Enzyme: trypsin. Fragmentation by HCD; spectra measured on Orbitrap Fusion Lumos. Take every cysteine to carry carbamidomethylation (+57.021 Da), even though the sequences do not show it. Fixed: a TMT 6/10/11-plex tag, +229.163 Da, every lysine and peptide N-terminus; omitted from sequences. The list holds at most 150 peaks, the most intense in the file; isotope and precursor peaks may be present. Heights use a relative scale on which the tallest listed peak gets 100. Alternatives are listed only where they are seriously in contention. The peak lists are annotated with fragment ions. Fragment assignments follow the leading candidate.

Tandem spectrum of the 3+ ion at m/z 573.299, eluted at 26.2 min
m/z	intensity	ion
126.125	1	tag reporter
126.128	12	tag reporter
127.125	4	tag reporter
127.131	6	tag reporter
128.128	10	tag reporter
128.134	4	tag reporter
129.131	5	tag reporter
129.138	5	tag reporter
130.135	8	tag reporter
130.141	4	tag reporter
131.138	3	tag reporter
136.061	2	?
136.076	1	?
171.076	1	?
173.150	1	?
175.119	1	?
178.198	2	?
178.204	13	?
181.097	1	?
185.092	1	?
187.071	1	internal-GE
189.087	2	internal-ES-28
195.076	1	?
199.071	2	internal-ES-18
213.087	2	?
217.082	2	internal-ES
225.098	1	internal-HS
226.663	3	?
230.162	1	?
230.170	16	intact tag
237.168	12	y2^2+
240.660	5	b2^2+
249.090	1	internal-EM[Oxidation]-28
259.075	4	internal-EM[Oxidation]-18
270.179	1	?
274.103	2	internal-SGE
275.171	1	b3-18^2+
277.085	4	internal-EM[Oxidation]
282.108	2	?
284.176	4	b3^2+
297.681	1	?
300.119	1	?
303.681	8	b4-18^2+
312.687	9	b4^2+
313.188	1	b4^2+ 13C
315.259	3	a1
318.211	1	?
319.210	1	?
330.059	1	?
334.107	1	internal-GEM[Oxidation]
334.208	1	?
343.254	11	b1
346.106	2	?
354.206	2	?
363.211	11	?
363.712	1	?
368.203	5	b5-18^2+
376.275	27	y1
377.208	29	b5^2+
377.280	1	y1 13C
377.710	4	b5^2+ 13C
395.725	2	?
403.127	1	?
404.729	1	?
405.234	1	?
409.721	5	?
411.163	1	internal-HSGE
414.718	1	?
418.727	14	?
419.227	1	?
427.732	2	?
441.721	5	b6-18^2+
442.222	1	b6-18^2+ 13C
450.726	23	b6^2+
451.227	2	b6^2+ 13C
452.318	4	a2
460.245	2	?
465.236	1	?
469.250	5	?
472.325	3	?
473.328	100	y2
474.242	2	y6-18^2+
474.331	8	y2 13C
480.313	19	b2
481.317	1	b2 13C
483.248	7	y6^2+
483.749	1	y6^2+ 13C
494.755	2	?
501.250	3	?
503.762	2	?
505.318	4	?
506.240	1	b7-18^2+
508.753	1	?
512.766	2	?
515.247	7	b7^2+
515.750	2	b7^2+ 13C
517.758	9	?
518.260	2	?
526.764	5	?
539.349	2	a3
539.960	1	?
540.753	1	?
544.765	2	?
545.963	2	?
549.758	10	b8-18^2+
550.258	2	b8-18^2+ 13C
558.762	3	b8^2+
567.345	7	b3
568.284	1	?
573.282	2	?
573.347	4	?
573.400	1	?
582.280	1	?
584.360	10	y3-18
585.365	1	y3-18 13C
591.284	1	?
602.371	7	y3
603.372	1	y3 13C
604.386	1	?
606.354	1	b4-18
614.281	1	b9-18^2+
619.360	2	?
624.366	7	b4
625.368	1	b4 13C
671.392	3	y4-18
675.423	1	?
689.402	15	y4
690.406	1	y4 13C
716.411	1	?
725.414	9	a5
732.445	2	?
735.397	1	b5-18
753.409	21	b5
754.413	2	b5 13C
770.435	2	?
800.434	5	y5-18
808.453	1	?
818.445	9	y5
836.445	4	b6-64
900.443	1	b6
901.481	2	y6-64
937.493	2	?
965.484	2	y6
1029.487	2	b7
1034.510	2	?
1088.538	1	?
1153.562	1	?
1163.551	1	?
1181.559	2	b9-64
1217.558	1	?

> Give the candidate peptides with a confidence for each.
{"LHSGEM[Oxidation]ESEPK": "firm, 99%"}

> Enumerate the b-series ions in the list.
b1, b2, b3, b4, b5, b6, b7 and b8.

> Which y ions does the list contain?
y1, y2, y3, y4, y5 and y6.